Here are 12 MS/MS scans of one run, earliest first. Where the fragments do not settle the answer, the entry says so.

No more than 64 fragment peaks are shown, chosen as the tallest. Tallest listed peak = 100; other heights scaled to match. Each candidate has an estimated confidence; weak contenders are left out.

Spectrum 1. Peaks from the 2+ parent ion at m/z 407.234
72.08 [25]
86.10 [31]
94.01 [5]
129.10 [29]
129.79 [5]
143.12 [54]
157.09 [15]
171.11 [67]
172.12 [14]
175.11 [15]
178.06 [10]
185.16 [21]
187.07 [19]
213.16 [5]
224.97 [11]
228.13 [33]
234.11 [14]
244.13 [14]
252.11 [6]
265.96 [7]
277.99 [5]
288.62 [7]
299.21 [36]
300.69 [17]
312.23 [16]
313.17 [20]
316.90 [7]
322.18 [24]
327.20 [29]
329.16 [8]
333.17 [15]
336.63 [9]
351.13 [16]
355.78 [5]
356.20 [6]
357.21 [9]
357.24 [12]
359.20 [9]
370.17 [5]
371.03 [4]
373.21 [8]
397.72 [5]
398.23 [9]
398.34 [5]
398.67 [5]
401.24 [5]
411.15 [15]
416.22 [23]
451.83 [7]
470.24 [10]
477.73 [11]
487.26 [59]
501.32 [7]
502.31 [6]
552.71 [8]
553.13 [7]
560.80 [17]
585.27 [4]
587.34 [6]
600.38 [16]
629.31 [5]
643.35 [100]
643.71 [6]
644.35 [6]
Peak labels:
359.20  y3
416.22  y4
487.26  y5
643.35  y7
322.18  y7²⁺
171.11  b2
228.13  b3
327.20  b4
143.12  a2
129.10  internal VG-CO
157.09  internal VG
72.08  V immonium
ID: AVGVAGSPR
Confidence: strong, 95%
Matched intensity: 46%
Order not fixed by the main ion series: A1-V2, S7-R9

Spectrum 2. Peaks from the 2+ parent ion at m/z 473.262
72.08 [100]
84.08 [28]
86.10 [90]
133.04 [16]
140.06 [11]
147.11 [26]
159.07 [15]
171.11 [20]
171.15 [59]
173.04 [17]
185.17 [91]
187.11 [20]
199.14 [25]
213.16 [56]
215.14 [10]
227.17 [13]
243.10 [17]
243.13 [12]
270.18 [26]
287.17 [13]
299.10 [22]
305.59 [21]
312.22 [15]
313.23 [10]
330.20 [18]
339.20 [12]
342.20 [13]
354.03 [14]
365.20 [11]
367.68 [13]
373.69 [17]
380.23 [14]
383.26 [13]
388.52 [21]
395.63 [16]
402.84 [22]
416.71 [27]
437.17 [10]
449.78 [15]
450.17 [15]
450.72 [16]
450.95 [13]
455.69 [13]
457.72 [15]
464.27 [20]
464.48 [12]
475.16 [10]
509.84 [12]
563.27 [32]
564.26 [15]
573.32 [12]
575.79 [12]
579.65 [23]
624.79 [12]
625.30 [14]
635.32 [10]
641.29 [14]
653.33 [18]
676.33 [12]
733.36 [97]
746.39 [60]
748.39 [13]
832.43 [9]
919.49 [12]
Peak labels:
450.17  y3
563.27  y4
676.33  y5
733.36  y6
832.43  y7
416.71  y7²⁺
213.16  b2
270.18  b3
383.26  b4
185.17  a2
464.27  precursor-H2O²⁺
171.11  internal GI
72.08  V immonium
86.10  L/I immonium
ID: LVGIIC(cam)DR
Confidence: strong, 95%
Matched intensity: 42%
Order not fixed by the main ion series: C6-R8

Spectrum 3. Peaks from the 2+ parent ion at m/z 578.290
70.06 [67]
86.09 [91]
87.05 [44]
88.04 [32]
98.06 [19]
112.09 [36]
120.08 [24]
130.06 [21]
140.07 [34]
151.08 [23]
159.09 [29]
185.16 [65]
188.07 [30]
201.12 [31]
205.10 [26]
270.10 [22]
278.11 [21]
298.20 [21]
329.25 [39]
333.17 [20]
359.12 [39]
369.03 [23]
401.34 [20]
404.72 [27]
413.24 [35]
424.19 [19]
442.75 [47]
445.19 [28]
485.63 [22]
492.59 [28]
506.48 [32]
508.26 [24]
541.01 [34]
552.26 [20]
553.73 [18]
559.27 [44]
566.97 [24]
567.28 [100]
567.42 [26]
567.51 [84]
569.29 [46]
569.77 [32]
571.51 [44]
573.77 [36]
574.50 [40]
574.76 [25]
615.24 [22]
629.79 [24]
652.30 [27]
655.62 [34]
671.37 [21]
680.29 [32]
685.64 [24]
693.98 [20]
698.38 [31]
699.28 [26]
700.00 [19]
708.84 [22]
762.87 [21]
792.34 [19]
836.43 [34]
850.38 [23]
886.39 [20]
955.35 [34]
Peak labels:
698.38  y6
359.12  b3
569.29  precursor-H2O²⁺
569.77  precursor-NH3²⁺
86.09  L/I immonium
120.08  F immonium
ID: DENVLFAGYK
Confidence: weak, 60%

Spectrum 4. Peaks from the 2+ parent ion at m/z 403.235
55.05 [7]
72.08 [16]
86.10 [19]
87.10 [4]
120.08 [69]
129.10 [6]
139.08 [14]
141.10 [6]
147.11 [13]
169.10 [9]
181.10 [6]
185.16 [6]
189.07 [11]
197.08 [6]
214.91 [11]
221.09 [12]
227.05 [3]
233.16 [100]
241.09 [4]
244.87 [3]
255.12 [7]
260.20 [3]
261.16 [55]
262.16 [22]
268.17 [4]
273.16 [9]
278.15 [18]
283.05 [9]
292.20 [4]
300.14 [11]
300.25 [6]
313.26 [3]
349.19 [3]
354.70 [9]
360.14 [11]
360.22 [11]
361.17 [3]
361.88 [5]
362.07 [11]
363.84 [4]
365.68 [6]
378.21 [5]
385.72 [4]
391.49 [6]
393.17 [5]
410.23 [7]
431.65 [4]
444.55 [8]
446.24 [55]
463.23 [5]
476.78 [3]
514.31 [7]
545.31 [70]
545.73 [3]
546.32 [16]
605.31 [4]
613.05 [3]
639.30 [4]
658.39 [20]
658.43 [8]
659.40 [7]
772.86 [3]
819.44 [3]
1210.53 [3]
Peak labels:
147.11  y1
360.22  y3
273.16  y5²⁺
261.16  b2
446.24  b4
545.31  b5
233.16  a2
72.08  V immonium
86.10  L/I immonium
120.08  F immonium
ID: LFNAVNK
Confidence: weak, 60%

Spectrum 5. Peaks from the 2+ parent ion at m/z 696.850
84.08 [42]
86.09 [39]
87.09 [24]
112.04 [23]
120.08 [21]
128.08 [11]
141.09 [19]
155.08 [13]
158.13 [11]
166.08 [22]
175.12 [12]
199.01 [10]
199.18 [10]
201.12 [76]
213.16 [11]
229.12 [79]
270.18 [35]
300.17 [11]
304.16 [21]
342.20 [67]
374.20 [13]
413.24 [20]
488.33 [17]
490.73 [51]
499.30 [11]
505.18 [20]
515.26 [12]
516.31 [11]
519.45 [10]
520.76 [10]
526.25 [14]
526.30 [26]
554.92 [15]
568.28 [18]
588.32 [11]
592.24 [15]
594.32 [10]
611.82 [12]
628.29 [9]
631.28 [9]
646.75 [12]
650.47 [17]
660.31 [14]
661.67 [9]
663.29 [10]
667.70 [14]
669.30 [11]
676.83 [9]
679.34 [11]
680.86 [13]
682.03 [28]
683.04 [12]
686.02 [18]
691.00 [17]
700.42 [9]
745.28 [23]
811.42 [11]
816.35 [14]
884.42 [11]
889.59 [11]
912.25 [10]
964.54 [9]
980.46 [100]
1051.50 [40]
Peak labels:
980.46  y8
490.73  y8²⁺
1051.50  y9
526.25  y9²⁺
229.12  b2
342.20  b3
413.24  b4
201.12  a2
86.09  L/I immonium
ID: DILAPYLDESEK
Confidence: moderate, 80%

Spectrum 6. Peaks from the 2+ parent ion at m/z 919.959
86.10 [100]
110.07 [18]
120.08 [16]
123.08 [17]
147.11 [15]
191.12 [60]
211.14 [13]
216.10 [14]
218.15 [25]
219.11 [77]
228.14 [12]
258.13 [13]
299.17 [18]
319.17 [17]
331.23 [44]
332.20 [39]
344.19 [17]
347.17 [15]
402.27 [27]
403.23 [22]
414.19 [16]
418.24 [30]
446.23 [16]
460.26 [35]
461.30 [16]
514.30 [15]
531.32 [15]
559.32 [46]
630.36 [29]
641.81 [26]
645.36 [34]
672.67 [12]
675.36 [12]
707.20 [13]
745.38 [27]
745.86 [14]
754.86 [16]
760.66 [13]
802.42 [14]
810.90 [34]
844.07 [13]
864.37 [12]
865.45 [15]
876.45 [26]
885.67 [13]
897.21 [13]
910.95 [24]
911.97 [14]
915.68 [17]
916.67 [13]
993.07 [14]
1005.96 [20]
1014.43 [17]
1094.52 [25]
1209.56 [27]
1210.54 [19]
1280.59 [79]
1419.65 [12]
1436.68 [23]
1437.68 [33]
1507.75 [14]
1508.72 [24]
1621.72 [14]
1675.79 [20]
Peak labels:
218.15  y2
331.23  y3
402.27  y4
645.36  y6
865.45  y8
1094.52  y10
1209.56  y11
1280.59  y12
1436.68  y14
1507.75  y15
810.90  y16²⁺
219.11  b2
332.20  b3
403.23  b4
460.26  b5
559.32  b6
630.36  b7
745.38  b8
745.86  y15-NH3²⁺
1419.65  b14-H2O
1675.79  b17-NH3
191.12  a2
531.32  a6
910.95  precursor-H2O²⁺
299.17  internal AGVA
86.10  L/I immonium
120.08  F immonium
1437.68  y14 M+1
ID: AFIAGVADDNGYGWAIAK
Confidence: very strong, 99%
Matched intensity: 62%
Order not fixed by the main ion series: A1-F2, D9-N10, G11-Y12, G13-W14, A17-K18

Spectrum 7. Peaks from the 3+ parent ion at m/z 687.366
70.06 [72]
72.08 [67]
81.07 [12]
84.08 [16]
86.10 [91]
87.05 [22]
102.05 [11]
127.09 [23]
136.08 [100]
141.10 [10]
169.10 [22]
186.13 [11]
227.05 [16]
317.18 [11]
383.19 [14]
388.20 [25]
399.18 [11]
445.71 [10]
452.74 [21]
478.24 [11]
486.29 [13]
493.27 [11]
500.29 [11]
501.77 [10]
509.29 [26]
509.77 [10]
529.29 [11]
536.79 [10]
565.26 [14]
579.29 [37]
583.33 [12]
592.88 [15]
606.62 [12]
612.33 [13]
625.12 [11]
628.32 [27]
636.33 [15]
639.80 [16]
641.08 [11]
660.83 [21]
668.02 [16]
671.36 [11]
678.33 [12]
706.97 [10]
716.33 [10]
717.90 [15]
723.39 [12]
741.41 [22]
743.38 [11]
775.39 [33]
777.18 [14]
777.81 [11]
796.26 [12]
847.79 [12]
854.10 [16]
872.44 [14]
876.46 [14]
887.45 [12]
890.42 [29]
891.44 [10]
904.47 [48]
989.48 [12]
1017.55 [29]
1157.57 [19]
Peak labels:
1017.55  y9
509.29  y9²⁺
486.29  b5
500.29  y9-H2O²⁺
70.06  P immonium
72.08  V immonium
84.08  K-NH3 immonium
86.10  L/I immonium
87.05  N immonium
136.08  Y immonium
ID: LSIATFQNPAPEATVYPLK
Confidence: weak, 40%
Runners-up: SSSGSIGDHHQQPVLKRAR, very weak, 10%
The fragments do not clearly separate these candidates.
Probably co-isolated: QISELGIYPAVDPLDSTSR/3 at m/z 687.69, with y5 565.26, y7 775.39, y8 890.42, b8 904.47, y9 989.48

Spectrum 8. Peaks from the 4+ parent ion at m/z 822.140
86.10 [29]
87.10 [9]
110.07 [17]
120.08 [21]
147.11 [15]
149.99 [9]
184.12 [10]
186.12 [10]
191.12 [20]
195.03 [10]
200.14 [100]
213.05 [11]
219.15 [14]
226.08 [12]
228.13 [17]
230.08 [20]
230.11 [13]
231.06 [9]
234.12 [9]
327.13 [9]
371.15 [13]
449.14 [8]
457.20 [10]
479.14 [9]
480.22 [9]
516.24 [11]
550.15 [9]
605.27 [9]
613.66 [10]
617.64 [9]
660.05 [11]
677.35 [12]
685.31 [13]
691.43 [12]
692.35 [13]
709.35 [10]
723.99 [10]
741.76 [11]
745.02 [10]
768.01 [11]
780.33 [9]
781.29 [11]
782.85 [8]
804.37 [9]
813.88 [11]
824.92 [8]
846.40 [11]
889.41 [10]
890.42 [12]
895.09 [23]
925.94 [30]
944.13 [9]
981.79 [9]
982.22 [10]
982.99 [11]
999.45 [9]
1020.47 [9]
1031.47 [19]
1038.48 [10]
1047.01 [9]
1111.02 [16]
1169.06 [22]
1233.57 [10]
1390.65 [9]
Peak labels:
147.11  y1
1031.47  y9
516.24  y9²⁺
824.92  y15²⁺
890.42  y16²⁺
925.94  y17²⁺
617.64  y17³⁺
1111.02  y20²⁺
981.79  y26³⁺
228.13  b2
457.20  b4
804.37  b7-H2O
1020.47  b18-NH3²⁺
200.14  a2
480.22  internal NFFA
86.10  L/I immonium
110.07  H immonium
120.08  F immonium
ID: NIDNFFAENEQLAMNPAHVVPGIHYSDDK
Confidence: strong, 90%
Matched intensity: 40%
Order not fixed by the main ion series: N1-I2, F5-N9, E10-L12, N15-V20, P21-D28

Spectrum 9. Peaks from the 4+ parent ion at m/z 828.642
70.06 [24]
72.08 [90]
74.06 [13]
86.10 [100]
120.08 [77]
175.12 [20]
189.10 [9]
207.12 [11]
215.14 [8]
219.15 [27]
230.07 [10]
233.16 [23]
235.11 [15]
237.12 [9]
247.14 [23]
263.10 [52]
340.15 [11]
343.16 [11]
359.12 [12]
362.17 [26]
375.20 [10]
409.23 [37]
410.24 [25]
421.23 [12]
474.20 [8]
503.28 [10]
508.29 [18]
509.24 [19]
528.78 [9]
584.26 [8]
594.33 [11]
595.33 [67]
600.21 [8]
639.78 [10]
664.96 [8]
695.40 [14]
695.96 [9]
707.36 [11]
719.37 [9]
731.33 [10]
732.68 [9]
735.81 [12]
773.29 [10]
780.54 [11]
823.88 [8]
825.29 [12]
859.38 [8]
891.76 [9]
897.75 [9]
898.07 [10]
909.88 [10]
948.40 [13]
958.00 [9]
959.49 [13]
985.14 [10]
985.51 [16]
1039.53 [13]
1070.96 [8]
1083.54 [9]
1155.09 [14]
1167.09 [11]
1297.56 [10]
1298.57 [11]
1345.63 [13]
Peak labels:
175.12  y1
409.23  y3
508.29  y4
595.33  y5
421.23  y7²⁺
985.51  y9
528.78  y10²⁺
959.49  y18²⁺
1345.63  y25²⁺
263.10  b2
362.17  b3
509.24  b4
1039.53  y10-NH3
235.11  a2
215.14  internal LT
219.15  internal VF-CO
247.14  internal VF
343.16  internal IND
359.12  internal NDE
70.06  P immonium
72.08  V immonium
74.06  T immonium
86.10  L/I immonium
120.08  F immonium
ID: FDVFINDEDDALTGPDKSEFAGSFVSVPHR
Confidence: strong, 90%
Matched intensity: 62%
Order not fixed by the main ion series: F1-D2, N6-L12, T13-F20, G22-S23, F24-V25, P28-H29

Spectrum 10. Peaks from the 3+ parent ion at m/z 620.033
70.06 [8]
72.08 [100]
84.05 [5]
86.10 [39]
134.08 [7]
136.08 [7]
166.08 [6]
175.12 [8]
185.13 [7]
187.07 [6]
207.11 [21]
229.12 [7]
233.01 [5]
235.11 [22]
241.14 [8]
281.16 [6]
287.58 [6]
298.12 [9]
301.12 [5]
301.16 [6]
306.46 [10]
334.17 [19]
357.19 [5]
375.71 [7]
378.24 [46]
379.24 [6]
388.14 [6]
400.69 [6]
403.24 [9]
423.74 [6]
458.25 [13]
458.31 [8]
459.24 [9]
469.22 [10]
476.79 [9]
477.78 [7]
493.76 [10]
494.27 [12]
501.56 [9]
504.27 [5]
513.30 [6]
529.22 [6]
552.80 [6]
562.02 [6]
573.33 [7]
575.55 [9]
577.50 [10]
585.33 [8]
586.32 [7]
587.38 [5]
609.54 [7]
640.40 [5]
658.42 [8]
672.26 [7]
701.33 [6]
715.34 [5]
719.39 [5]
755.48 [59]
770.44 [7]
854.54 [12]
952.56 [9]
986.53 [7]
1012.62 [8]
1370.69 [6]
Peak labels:
175.12  y1
458.31  y4
658.42  y6
755.48  y7
378.24  y7²⁺
854.54  y8
1012.62  y10
235.11  b2
334.17  b3
986.53  b11-H2O
207.11  a2
185.13  internal AI
70.06  P immonium
72.08  V immonium
86.10  L/I immonium
136.08  Y immonium
ID: YAVVSAIAASAVPSLVLAR
Confidence: strong, 90%
Matched intensity: 52%
Order not fixed by the main ion series: Y1-A2, V4-A9, S10-A11, S14-L15, V16-A18

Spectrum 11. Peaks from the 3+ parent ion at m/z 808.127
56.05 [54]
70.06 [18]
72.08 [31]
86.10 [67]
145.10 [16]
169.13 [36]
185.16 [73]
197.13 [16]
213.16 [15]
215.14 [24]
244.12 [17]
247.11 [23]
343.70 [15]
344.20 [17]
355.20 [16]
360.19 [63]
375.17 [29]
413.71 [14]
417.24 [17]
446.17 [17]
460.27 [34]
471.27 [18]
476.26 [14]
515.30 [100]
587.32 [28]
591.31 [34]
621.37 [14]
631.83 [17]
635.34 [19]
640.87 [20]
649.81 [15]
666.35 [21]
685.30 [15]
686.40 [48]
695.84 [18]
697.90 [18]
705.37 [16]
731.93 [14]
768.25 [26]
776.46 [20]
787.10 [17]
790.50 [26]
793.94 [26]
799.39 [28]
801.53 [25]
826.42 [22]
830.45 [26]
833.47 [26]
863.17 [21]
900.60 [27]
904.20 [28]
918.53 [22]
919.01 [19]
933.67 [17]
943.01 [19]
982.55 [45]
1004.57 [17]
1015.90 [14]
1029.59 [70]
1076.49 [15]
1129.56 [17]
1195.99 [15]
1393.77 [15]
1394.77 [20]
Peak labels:
476.26  y4
686.40  y6
343.70  y6²⁺
833.47  y7
417.24  y7²⁺
1029.59  y9
515.30  y9²⁺
918.53  y16²⁺
982.55  y18²⁺
213.16  b2
360.19  b3
587.32  b6
471.27  b9²⁺
1393.77  b13
185.16  a2
344.20  internal PVF
355.20  internal PEK
375.17  internal M(ox)VGA
70.06  P immonium
72.08  V immonium
86.10  L/I immonium
1394.77  b13 M+1
ID: LVM(ox)VGAPEKPLELPVFPLLMGR
Confidence: strong, 90%
Matched intensity: 46%
Order not fixed by the main ion series: L1-V2, G5-A6, P7-K9, P10-L13, P14-V15, P17-L18, L19-R22

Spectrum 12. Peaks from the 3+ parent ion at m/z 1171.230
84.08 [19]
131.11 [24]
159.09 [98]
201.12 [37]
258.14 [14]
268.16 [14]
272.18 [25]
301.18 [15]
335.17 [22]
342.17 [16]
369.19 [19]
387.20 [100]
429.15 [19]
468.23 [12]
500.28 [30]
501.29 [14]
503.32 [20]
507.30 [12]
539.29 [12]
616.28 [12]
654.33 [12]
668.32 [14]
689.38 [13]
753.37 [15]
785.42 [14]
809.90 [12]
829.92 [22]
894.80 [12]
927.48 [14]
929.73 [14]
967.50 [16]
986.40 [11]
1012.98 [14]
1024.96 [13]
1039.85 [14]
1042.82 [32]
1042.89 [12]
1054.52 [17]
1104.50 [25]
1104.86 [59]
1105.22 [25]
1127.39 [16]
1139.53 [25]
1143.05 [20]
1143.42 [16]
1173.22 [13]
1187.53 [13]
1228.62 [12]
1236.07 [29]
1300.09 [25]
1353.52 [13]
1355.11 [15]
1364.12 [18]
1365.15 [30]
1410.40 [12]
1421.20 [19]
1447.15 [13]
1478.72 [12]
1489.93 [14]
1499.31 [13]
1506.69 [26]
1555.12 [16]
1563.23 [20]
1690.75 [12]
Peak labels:
503.32  y5
689.38  y7
927.48  y9
753.37  y14²⁺
1012.98  y18²⁺
1143.05  y20²⁺
1236.07  y21²⁺
1300.09  y22²⁺
1364.12  y23²⁺
1506.69  y26²⁺
1563.23  y27²⁺
201.12  b2
387.20  b3
500.28  b4
785.42  b7
1355.11  y23-H2O²⁺
369.19  b3-H2O
539.29  b5-H2O
654.33  b6-H2O
159.09  W immonium
ID: SLWIGDLQQWMEENYLISC(cam)FAHTGEALTAK
Confidence: strong, 90%
Matched intensity: 42%
Order not fixed by the main ion series: S1-L2, G5-L7, M11-E12, E13-L16, I17-A21, H22-T23, G24-E25, A26-K30

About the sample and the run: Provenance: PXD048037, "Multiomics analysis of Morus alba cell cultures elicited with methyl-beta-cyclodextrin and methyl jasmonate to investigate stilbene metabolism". Origin (species): Morus alba. The sample: material: suspension culture cells; extract: total protein, phenol extraction, tryptic digest. Digested with trypsin. Instrument and fragmentation method: 6550 iFunnel Q-TOF LC/MS, CID.